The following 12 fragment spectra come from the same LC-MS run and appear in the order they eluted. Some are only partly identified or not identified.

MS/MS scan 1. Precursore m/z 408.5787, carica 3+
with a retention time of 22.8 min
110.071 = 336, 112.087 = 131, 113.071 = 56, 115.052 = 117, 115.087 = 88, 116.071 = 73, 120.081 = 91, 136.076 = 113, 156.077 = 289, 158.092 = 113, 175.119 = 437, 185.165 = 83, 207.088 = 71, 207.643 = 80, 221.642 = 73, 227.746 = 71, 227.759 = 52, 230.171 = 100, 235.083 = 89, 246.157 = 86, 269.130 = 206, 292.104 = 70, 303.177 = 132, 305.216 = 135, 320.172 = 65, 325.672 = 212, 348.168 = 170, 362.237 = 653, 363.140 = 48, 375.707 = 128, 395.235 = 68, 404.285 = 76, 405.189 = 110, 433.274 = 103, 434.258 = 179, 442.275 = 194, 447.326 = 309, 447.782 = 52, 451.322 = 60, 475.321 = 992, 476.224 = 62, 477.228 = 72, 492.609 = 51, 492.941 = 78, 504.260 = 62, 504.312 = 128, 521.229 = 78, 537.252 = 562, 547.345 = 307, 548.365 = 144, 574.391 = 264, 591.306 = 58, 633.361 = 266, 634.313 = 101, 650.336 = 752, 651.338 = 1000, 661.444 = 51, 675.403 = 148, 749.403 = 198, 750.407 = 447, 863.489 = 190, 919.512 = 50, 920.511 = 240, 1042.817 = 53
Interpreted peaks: 175.119 = y1, 246.157 = y2, 303.177 = y3, 537.252 = y5, 269.130 = y5^2+, 650.336 = y6, 325.672 = y6^2+, 749.403 = y7, 362.237 = b1, 475.321 = b2, 574.391 = b3, 158.092 = y1-NH3, 447.326 = a2, 207.088 = internal D(-h2o)H-CO, 235.083 = internal D(-h2o)H, 292.104 = internal D(-h2o)HG, 348.168 = internal LD(-h2o)H, 363.140 = internal D(-h2o)HGA, 405.189 = internal LD(-h2o)HG, 110.071 = Imm-H, 112.087 = Imm-R-NH3, 305.216 = cleaved tag
What it could be: {"(tmtpro)-GLVLD(-h2o)HGAR": "highly likely"}
Mass error: +2.9 ppm

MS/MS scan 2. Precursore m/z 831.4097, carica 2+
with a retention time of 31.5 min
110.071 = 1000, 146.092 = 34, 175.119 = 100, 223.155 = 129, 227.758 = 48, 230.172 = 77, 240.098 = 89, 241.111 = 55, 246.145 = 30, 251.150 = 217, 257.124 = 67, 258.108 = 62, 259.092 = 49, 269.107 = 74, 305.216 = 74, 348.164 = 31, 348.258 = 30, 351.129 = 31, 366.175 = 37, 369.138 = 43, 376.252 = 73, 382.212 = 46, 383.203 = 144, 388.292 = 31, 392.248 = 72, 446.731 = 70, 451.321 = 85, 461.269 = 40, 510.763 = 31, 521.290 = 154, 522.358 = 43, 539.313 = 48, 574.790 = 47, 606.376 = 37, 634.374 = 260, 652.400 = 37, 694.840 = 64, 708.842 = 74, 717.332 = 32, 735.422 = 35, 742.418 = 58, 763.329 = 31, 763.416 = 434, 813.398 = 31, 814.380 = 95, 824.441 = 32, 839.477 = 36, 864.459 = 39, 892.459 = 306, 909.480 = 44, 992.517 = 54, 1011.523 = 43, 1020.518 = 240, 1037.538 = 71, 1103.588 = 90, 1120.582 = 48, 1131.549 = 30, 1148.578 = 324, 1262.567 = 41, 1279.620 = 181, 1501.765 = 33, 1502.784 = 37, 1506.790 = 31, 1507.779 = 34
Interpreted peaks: 246.145 = y2, 383.203 = y3, 392.248 = b1, 521.290 = b2, 634.374 = b3, 763.416 = b4, 892.459 = b5, 1020.518 = b6, 1148.578 = b7, 1279.620 = b8, 708.842 = b9^2+, 366.175 = y3-NH3, 1131.549 = b7-NH3, 606.376 = a3, 735.422 = a4, 864.459 = a5, 992.517 = a6, 1120.582 = a7, 223.155 = internal HL-CO, 240.098 = internal EQ-H2O, 241.111 = internal MH-CO, 251.150 = internal HL, 257.124 = internal QQ, 258.108 = internal EQ, 259.092 = internal EE, 269.107 = internal MH, 110.071 = Imm-H, 305.216 = cleaved tag
What it could be: {"(tmtpro)-SELEEQQMHLN": "almost certain"}
Mass error: -0.2 ppm; Organism: Homo sapiens

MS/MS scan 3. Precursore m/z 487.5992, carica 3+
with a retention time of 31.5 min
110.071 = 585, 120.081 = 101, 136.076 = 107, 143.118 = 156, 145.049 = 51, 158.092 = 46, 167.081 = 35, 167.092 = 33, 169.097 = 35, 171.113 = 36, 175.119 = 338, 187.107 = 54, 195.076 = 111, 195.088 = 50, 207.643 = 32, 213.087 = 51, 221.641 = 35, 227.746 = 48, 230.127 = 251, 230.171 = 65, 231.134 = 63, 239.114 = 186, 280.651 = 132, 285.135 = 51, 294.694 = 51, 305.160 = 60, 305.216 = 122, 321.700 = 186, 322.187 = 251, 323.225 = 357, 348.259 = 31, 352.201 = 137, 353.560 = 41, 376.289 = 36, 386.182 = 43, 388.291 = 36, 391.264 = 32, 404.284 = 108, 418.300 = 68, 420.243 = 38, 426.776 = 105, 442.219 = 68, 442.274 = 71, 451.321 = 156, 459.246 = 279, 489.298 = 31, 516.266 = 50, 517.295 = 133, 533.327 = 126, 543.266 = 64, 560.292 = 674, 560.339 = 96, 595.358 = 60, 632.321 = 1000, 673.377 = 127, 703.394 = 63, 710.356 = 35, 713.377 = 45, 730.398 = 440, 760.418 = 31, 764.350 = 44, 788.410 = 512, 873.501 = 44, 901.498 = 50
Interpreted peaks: 175.119 = y1, 322.187 = y2, 459.246 = y3, 230.127 = y3^2+, 560.292 = y4, 280.651 = y4^2+, 673.377 = y5, 730.398 = y6, 517.295 = b2, 632.321 = b3, 788.410 = b5, 901.498 = b6, 158.092 = y1-NH3, 305.160 = y2-NH3, 442.219 = y3-NH3, 543.266 = y4-NH3, 713.377 = b4-H2O, 489.298 = a2, 760.418 = a5, 873.501 = a6, 143.118 = internal GI-CO, 171.113 = internal GI, 239.114 = internal TH, 285.135 = internal HF, 386.182 = internal THF, 110.071 = Imm-H, 120.081 = Imm-F, 305.216 = cleaved tag
What it could be: {"(tmtpro)-Q(-nh3)TDVGITHFR": "more likely than not"}

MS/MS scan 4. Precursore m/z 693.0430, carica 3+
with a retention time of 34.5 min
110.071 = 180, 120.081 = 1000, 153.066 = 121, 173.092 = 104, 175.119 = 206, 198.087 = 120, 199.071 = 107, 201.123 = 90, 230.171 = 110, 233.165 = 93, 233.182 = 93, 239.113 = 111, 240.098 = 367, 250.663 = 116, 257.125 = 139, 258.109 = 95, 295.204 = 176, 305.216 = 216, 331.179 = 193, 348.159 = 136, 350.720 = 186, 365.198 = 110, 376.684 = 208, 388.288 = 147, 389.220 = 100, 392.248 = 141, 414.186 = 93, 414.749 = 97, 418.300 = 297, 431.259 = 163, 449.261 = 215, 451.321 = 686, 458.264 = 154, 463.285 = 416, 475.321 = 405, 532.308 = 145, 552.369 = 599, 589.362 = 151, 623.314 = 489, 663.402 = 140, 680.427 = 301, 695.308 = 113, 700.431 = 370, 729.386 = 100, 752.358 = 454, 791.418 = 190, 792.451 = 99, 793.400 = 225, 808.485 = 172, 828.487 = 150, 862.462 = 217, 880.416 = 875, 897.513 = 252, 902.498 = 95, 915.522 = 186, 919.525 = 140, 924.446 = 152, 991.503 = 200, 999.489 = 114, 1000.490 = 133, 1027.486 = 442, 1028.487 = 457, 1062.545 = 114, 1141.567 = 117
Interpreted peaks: 451.321 = y1, 552.369 = y2, 680.427 = y3, 808.485 = y4, 392.248 = b1, 463.285 = b2, 623.314 = b3, 752.358 = b4, 880.416 = b5, 1027.486 = b6, 663.402 = y3-NH3, 919.525 = y5-NH3, 999.489 = a6, 240.098 = internal EQ-H2O, 257.125 = internal QQ, 258.109 = internal EQ, 389.220 = internal QFI, 120.081 = Imm-F, 305.216 = cleaved tag, 1000.490 = a6 M+1, 1028.487 = b6 M+1
What it could be: {"(tmtpro)-SAC(cam)EQFIQQQTK(tmtpro) with an M+1 precursor": "almost certain"}
Organism: Homo sapiens

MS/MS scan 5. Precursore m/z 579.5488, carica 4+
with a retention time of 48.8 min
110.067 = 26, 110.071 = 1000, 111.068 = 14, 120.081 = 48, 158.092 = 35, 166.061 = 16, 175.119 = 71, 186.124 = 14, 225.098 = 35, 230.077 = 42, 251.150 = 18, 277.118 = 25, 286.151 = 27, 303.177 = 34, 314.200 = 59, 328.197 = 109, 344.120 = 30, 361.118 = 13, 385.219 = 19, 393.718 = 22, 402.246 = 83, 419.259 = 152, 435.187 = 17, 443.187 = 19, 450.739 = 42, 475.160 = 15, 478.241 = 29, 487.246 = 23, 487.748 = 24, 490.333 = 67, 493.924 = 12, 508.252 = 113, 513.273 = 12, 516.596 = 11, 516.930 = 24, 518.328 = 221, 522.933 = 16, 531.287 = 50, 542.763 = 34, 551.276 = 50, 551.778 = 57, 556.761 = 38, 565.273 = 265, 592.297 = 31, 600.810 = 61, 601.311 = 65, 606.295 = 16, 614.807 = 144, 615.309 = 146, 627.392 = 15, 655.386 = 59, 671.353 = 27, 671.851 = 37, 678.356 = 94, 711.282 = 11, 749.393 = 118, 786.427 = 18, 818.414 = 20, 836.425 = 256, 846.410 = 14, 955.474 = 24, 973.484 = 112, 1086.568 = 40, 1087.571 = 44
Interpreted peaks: 175.119 = y1, 303.177 = y3, 402.246 = y4, 531.287 = y5, 678.356 = y6, 749.393 = y7, 836.425 = y8, 973.484 = y9, 487.246 = y9^2+, 1086.568 = y10, 419.259 = b1, 518.328 = b2, 655.386 = b3, 328.197 = b3^2+, 786.427 = b4, 393.718 = b4^2+, 450.739 = b5^2+, 508.252 = b6^2+, 565.273 = b7^2+, 614.807 = b8^2+, 671.353 = b9^2+, 158.092 = y1-NH3, 286.151 = y3-NH3, 385.219 = y4-NH3, 513.273 = y5-H2O, 818.414 = y8-H2O, 955.474 = y9-H2O, 478.241 = y9-H2O^2+, 556.761 = b7-NH3^2+, 606.295 = b8-NH3^2+, 490.333 = a2, 627.392 = a3, 225.098 = internal HS, 230.077 = internal ND, 251.150 = internal LH, 277.118 = internal FE, 344.120 = internal NDN, 361.118 = internal MND, 435.187 = internal SAFE, 443.187 = internal NDNV, 475.160 = internal MNDN, 110.071 = Imm-H, 120.081 = Imm-F, 487.748 = y9^2+ M+1, 615.309 = b8^2+ M+1, 671.851 = b9^2+ M+1, 1087.571 = y10 M+1
What it could be: {"(tmtpro)-NVHMNDNVLHSAFEVGAR with an M+1 precursor": "almost certain"}
Organism: Homo sapiens

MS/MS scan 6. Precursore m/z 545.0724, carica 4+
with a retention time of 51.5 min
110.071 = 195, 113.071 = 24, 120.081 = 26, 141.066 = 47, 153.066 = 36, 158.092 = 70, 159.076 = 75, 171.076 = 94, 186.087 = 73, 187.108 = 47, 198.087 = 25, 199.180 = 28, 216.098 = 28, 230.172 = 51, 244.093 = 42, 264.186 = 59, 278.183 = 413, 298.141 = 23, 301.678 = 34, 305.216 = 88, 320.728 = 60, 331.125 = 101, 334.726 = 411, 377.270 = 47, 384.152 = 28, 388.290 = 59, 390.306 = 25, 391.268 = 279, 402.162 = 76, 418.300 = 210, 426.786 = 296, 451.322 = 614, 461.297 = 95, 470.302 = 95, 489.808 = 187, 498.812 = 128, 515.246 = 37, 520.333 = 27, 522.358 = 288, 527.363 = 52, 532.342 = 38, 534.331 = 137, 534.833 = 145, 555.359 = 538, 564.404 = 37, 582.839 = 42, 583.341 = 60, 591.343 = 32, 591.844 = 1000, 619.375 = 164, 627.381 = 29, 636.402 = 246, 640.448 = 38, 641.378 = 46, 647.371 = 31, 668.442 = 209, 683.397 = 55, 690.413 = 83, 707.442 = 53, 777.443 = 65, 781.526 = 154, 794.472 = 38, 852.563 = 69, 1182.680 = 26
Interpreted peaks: 451.322 = y1, 522.358 = y2, 636.402 = y3, 707.442 = y4, 794.472 = y5, 418.300 = b1, 555.359 = b2, 278.183 = b2^2+, 668.442 = b3, 334.726 = b3^2+, 781.526 = b4, 391.268 = b4^2+, 852.563 = b5, 426.786 = b5^2+, 470.302 = b6^2+, 498.812 = b7^2+, 534.331 = b8^2+, 1182.680 = b9, 591.844 = b9^2+, 641.378 = b10^2+, 619.375 = y3-NH3, 690.413 = y4-NH3, 777.443 = y5-NH3, 461.297 = b6-H2O^2+, 489.808 = b7-H2O^2+, 582.839 = b9-H2O^2+, 390.306 = a1, 527.363 = a2, 640.448 = a3, 141.066 = internal AS-H2O, 158.092 = internal AN-CO, 159.076 = internal AS, 186.087 = internal AN, 198.087 = internal ASG-H2O, 216.098 = internal ASG, 244.093 = internal GAD, 331.125 = internal SGAD, 110.071 = Imm-H, 305.216 = cleaved tag, 534.833 = b8^2+ M+1, 583.341 = b9-H2O^2+ M+1
What it could be: {"(tmtpro)-LHILASGADVTSANAK(tmtpro) with an M+1 precursor": "almost certain"}
Organism: Homo sapiens

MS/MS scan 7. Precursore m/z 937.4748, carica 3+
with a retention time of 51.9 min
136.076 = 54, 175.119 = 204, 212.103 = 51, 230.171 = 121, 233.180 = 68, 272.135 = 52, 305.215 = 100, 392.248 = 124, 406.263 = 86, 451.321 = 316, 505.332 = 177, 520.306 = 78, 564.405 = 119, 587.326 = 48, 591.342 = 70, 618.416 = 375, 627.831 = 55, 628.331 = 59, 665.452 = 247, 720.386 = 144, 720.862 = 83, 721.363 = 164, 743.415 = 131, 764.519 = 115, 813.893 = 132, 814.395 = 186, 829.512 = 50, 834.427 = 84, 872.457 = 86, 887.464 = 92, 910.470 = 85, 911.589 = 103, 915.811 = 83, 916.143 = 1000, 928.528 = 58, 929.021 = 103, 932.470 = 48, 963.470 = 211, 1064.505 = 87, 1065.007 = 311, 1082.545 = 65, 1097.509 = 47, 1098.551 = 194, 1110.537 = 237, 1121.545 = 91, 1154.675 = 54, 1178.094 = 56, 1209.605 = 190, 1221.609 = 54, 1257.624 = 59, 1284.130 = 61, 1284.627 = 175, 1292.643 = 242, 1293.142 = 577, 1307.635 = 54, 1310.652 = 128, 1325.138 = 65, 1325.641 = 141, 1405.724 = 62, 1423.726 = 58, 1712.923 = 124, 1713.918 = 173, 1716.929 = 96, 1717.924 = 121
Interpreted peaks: 175.119 = y1, 587.326 = y6, 743.415 = y8, 872.457 = y9, 1098.551 = y11, 627.831 = y12^2+, 720.862 = y14^2+, 1209.605 = y22^2+, 392.248 = b1, 505.332 = b2, 618.416 = b3, 829.512 = b5, 272.135 = y2-NH3, 915.811 = precursor-CH4SO^3+, 136.076 = Imm-Y, 305.215 = cleaved tag, 628.331 = y12^2+ M+1, 721.363 = y14^2+ M+1, 916.143 = precursor-CH4SO^3+ M+1
What it could be: {"(tmtpro)-SLLPNYTM(ox)EGERPEEGVAGGLNR with an M+1 precursor": "almost certain"}
Organism: Homo sapiens

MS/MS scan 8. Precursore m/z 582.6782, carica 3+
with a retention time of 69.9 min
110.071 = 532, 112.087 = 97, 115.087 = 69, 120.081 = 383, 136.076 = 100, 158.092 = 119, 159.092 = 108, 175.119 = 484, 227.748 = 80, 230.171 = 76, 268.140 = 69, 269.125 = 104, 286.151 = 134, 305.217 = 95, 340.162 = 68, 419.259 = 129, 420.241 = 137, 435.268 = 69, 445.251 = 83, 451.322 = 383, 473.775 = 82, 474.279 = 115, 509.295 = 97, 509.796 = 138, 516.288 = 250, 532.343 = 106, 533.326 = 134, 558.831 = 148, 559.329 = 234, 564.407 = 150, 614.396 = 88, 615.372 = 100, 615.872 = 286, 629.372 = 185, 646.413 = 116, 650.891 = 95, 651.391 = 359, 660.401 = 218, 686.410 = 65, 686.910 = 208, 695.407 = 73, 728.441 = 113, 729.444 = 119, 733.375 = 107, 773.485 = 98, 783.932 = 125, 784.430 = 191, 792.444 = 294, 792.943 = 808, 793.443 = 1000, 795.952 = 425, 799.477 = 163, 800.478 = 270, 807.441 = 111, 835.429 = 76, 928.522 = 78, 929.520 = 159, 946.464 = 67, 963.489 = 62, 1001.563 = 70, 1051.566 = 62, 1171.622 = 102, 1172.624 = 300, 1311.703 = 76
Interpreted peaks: 175.119 = y1, 445.251 = y4, 516.288 = y5, 629.372 = y6, 728.441 = y7, 799.477 = y8, 928.522 = y9, 1171.622 = y11, 473.775 = b5^2+, 509.295 = b6^2+, 558.831 = b7^2+, 615.372 = b8^2+, 650.891 = b9^2+, 686.410 = b10^2+, 158.092 = y1-NH3, 286.151 = y2-NH3, 614.396 = b3-NH3, 800.478 = b4-NH3, 929.520 = b5-NH3, 112.087 = Imm-R-NH3, 159.092 = Imm-W, 305.217 = cleaved tag, 474.279 = b5^2+ M+1, 509.796 = b6^2+ M+1, 559.329 = b7^2+ M+1, 615.872 = b8^2+ M+1, 651.391 = b9^2+ M+1, 686.910 = b10^2+ M+1, 729.444 = y7 M+1, 1172.624 = y11 M+1
What it could be: {"(tmtpro)-LRGWEAVLAAAQR with an M+1 precursor": "almost certain"}
Organism: Homo sapiens

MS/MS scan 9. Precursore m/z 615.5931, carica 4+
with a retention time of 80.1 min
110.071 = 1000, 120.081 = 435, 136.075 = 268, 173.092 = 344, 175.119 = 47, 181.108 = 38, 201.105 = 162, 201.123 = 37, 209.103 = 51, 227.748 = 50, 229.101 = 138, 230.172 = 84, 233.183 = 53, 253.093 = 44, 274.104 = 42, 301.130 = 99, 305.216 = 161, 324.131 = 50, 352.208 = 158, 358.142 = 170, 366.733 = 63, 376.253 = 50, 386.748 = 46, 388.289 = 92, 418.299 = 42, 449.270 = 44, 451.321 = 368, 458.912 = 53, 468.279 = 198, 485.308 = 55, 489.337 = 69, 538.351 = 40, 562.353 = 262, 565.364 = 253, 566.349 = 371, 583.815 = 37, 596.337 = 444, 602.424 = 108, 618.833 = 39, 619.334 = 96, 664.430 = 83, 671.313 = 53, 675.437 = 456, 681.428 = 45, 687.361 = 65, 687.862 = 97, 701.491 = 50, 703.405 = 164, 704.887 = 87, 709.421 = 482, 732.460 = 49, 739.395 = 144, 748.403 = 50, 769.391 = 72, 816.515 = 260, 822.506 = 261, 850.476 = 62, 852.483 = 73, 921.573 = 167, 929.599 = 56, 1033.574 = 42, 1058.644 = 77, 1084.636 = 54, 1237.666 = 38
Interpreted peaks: 451.321 = y1, 566.349 = y2, 703.405 = y3, 352.208 = y3^2+, 850.476 = y4, 618.833 = y8^2+, 687.361 = y9^2+, 468.279 = b1, 596.337 = b2, 709.421 = b3, 822.506 = b4, 921.573 = b5, 1084.636 = b6, 1033.574 = y6-NH3, 739.395 = b10-NH3^2+, 681.428 = a3, 181.108 = internal HA-CO, 201.123 = internal SL, 209.103 = internal HA, 253.093 = internal HD, 274.104 = internal ADS, 301.130 = internal YH, 324.131 = internal HAD, 110.071 = Imm-H, 120.081 = Imm-F, 136.075 = Imm-Y, 305.216 = cleaved tag, 619.334 = y8^2+ M+1, 687.862 = y9^2+ M+1
What it could be: {"(tmtpro)-YQLLVYHADSLFHDK(tmtpro) with an M+2 precursor": "almost certain"}
Organism: Homo sapiens

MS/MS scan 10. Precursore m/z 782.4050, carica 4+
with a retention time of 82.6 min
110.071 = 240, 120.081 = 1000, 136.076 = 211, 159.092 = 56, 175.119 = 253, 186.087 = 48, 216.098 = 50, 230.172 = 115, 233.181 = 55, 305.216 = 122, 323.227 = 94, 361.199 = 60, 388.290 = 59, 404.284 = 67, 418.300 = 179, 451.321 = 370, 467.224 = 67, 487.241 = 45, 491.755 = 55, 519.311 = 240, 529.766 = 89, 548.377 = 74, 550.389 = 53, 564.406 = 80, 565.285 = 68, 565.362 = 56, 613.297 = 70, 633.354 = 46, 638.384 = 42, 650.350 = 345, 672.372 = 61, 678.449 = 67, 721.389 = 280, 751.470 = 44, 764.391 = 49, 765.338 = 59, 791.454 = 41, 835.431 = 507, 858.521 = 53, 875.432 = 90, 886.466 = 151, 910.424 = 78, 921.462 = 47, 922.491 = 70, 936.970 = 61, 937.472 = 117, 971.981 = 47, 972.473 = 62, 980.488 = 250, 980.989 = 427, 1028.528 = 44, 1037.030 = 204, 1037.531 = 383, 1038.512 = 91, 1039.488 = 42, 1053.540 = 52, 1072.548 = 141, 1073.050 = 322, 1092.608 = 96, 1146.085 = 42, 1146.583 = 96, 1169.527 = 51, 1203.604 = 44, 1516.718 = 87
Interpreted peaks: 175.119 = y1, 467.224 = y3, 910.424 = y7, 1169.527 = y9, 1516.718 = y12, 936.970 = y15^2+, 980.488 = y16^2+, 1037.030 = y17^2+, 1072.548 = y18^2+, 1146.085 = y19^2+, 764.391 = y19^3+, 404.284 = b1, 519.311 = b2, 650.350 = b3, 721.389 = b4, 835.431 = b5, 1053.540 = b7, 922.491 = b14^2+, 765.338 = y6-NH3, 971.981 = y16-NH3^2+, 1028.528 = y17-NH3^2+, 186.087 = internal AN, 216.098 = internal QS, 110.071 = Imm-H, 120.081 = Imm-F, 136.076 = Imm-Y, 305.216 = cleaved tag, 937.472 = y15^2+ M+1, 980.989 = y16^2+ M+1, 1037.531 = y17^2+ M+1, 1073.050 = y18^2+ M+1, 1146.583 = y19^2+ M+1
What it could be: {"(tmtpro)-VDMANFAISSIRPHLMQQSVEYER with an M+1 precursor": "almost certain"}
Organism: Homo sapiens

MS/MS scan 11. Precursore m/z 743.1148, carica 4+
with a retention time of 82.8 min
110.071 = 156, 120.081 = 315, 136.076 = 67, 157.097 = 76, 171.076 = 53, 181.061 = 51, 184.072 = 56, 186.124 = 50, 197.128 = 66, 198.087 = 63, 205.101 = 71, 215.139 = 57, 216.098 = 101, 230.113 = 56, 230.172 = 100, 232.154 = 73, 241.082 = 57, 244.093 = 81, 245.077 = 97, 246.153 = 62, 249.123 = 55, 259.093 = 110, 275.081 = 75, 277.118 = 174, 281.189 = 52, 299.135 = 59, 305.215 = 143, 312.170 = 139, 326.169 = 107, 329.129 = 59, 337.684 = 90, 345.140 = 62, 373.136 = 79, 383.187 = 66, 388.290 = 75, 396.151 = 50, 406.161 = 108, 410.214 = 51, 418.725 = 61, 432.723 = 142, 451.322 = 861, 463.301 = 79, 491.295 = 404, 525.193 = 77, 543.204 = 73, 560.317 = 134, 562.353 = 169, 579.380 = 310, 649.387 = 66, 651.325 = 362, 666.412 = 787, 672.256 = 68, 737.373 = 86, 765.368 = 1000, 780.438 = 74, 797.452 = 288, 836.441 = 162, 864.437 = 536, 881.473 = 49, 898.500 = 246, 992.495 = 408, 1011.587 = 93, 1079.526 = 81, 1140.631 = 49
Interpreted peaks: 451.322 = y1, 579.380 = y2, 666.412 = y3, 797.452 = y4, 898.500 = y5, 1011.587 = y6, 1140.631 = y7, 491.295 = b1, 651.325 = b2, 765.368 = b3, 864.437 = b4, 992.495 = b5, 1079.526 = b6, 562.353 = y2-NH3, 649.387 = y3-NH3, 881.473 = y5-NH3, 463.301 = a1, 737.373 = a3, 836.441 = a4, 197.128 = internal LT-H2O, 198.087 = internal QS-H2O, 215.139 = internal LT, 216.098 = internal QS, 230.113 = internal TQ, 241.082 = internal EE-H2O, 244.093 = internal QD, 245.077 = internal DE, 249.123 = internal EF-CO, 259.093 = internal EE, 275.081 = internal C(cam)N, 277.118 = internal EF, 345.140 = internal TQD, 373.136 = internal QDE, 406.161 = internal EFE, 120.081 = Imm-F, 305.215 = cleaved tag
What it could be: {"(tmtpro)-WC(cam)NVQSTQDEFEELTMSQK(tmtpro) with an M+1 precursor": "almost certain"}
Organism: Homo sapiens

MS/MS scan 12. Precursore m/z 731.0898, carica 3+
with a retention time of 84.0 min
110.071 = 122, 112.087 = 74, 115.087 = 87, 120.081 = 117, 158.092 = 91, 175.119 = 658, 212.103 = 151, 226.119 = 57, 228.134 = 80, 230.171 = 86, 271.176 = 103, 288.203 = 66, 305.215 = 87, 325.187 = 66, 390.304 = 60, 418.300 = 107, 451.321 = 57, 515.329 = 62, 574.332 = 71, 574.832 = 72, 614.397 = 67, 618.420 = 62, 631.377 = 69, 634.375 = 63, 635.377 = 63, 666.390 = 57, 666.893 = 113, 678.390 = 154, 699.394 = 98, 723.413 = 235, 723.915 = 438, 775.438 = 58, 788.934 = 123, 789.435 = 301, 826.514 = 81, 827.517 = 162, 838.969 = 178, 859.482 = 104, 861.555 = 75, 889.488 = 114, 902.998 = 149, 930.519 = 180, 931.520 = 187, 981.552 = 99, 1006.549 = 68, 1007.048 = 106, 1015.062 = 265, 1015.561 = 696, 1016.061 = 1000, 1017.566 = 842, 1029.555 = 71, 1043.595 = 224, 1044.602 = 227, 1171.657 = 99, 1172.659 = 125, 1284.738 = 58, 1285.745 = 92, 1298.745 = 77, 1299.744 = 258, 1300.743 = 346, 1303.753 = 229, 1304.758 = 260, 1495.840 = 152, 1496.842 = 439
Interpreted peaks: 175.119 = y1, 288.203 = y2, 515.329 = y4, 614.397 = y5, 859.482 = y7, 930.519 = y8, 1043.595 = y9, 1171.657 = y10, 1284.738 = y11, 1495.840 = y13, 574.332 = b7^2+, 666.390 = b9^2+, 723.413 = b10^2+, 788.934 = b11^2+, 158.092 = y1-NH3, 271.176 = y2-NH3, 678.390 = b3-NH3, 775.438 = b4-NH3, 889.488 = b5-NH3, 325.187 = internal PNL, 112.087 = Imm-R-NH3, 120.081 = Imm-F, 305.215 = cleaved tag, 574.832 = b7^2+ M+1, 666.893 = b9^2+ M+1, 723.915 = b10^2+ M+1, 789.435 = b11^2+ M+1, 931.520 = y8 M+1, 1044.602 = y9 M+1, 1172.659 = y10 M+1, 1285.745 = y11 M+1, 1496.842 = y13 M+1
What it could be: {"(tmtpro)-SFRPNLQLANMVQVIR with an M+1 precursor": "almost certain"}
Organism: Homo sapiens

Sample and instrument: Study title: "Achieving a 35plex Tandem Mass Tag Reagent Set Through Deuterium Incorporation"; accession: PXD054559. Organism: Homo sapiens. The sample: material: cells. Digestion was done with trypsin. The data were collected using HCD fragmentation.